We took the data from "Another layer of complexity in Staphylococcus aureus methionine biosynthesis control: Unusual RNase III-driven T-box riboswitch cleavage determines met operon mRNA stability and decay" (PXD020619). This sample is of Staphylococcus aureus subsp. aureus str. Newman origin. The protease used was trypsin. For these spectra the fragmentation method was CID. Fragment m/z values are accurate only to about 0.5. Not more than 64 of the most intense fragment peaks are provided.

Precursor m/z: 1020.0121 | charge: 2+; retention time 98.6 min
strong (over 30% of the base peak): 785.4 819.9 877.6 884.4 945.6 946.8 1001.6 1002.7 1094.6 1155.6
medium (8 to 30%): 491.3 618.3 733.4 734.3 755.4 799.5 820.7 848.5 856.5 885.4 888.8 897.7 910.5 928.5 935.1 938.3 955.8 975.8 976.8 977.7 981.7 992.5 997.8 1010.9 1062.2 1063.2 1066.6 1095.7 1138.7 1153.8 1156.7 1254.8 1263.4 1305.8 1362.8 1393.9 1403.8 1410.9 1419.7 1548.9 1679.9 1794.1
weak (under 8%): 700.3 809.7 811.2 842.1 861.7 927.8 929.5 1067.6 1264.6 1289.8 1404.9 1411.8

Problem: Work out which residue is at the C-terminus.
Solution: Lysine [K].

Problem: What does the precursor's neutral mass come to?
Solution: It comes to 2038.010 Da, via (m/z − 1.00728) × 2.

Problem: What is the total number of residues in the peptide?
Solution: The peptide has 19 residues.

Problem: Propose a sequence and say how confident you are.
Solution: GLDDEVRVPLPNGGEMNVK
Match confidence: 99%

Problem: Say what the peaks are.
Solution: y4 491.3 | y7 734.3 | y14^2 755.4 | b7 785.4 | y15-H2O^2 811.2 | y15^2 819.9 | y8 848.5 | a8 856.5 | y16^2 877.6 | b8 884.4 | b8 13C 885.4 | b17^2 897.7 | y9-NH3 928.5 | y9-NH3 13C 929.5 | y17^2 935.1 | y9 945.6 | b9 981.7 | b10 1094.6 | b10 13C 1095.7 | y11-NH3 1138.7 | y11 1155.6 | y11 13C 1156.7 | y12 1254.8 | b12 1305.8 | b13 1362.8 | y13-NH3 1393.9 | y13 1410.9 | y13 13C 1411.8 | b14 1419.7 | b15 1548.9 | b16 1679.9 | b17 1794.1